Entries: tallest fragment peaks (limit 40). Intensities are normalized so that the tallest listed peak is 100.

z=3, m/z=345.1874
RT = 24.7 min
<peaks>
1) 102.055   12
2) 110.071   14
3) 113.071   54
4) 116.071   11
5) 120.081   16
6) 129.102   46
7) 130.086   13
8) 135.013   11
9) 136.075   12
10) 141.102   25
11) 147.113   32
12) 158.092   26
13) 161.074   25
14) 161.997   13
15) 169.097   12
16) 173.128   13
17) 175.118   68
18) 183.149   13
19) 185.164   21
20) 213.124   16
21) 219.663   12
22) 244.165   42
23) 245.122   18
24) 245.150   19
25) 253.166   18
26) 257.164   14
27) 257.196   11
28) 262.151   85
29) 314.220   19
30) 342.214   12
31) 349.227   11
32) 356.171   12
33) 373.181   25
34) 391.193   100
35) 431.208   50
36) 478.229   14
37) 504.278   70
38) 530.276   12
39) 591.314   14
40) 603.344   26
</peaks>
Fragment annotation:
ion	m/z
y_1	175.118
y_2	262.151
y_3	391.193
y_4	504.278
y_5	603.344
b_3	431.208
b_4	530.276
y_1-NH3	158.092
y_2-NH3	245.122
y_3-H2O	373.181
a_2	161.074
internal K(+114.04)V-CO	314.220
internal K(+114.04)V	342.214
imm E	102.055
Potential peptides:
1) GMK(+114.04)VIESR: 0.99
Modified residues: a diglycine remnant of ubiquitin on K3; Monoisotopic mass: 1032.5386 Da; Precursor mass error: +1.7 ppm; Backbone bonds with an ion: 5 of 7; Species: Mus musculus; Residues whose order the peaks leave open: G1-K3

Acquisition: Organism: Mus musculus. Conditions of this sample: material: tibialis anterior muscle (pooled); extract: diGly (K-ε-GG) ubiquitin remnant peptide enrichment. Digested with trypsin. Instrument = Orbitrap Fusion Lumos; fragmentation = HCD.